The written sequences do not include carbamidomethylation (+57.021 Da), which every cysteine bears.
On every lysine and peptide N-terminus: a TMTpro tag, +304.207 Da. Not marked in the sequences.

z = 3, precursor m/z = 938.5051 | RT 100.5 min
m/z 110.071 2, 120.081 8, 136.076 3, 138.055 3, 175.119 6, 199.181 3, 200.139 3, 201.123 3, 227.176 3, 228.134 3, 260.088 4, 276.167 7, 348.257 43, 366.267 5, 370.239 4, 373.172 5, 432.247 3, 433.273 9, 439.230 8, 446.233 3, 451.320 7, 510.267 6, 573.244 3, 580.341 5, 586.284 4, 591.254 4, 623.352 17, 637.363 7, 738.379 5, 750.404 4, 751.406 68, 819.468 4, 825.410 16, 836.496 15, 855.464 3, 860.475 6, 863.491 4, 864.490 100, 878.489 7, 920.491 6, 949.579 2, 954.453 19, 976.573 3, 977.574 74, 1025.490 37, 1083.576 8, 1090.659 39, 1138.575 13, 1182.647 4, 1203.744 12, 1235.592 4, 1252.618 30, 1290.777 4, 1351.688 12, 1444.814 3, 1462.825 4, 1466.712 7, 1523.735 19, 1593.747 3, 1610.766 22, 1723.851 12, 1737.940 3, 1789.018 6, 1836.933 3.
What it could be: {"QFGNILILSGDVNLAESDLAYTR": "99%"}
Modified residues: only the fixed ones; Molecular formula: C119[13C]7H202N30[15N]2O40; Precursor error: +0.1 ppm
Fragment ions:
| m/z | ion |
|---|---|
| 175.12 | y1+ |
| 276.17 | y2+ |
| 439.23 | y3+ |
| 510.27 | y4+ |
| 623.35 | y5+ |
| 738.38 | y6+ |
| 825.41 | y7+ |
| 954.45 | y8+ |
| 1025.49 | y9+ |
| 1138.58 | y10+ |
| 1252.62 | y11+ |
| 1351.69 | y12+ |
| 1466.71 | y13+ |
| 1523.74 | y14+ |
| 1610.77 | y15+ |
| 1723.85 | y16+ |
| 1836.93 | y17+ |
| 433.27 | b1+ |
| 580.34 | b2+ |
| 637.36 | b3+ |
| 751.41 | b4+ |
| 864.49 | b5+ |
| 977.57 | b6+ |
| 1090.66 | b7+ |
| 1203.74 | b8+ |
| 1290.78 | b9+ |
| 1462.83 | b11+ |
| 1789.02 | b14+ |
| 1235.59 | y11-NH3+ |
| 1593.75 | y15-NH3+ |
| 1444.81 | b11-H2O+ |
| 836.50 | a5+ |
| 949.58 | a6+ |
| 199.18 | int IL-CO |
| 200.14 | int NI-CO |
| 201.12 | int LS |
| 227.18 | int IL |
| 228.13 | int NI |
| 260.09 | int SGD |
| 373.17 | int LSGD |
| 120.08 | imm F |
| 136.08 | imm Y |

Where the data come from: Sample source (organism): Rattus norvegicus. The sample: material: hippocampus; time: aged (70 weeks old at start); tmt mix: ethanol gavage and water gavage rats; fraction: 7. Protease for the digest: trypsin. Instrument for these spectra: Q Exactive HF.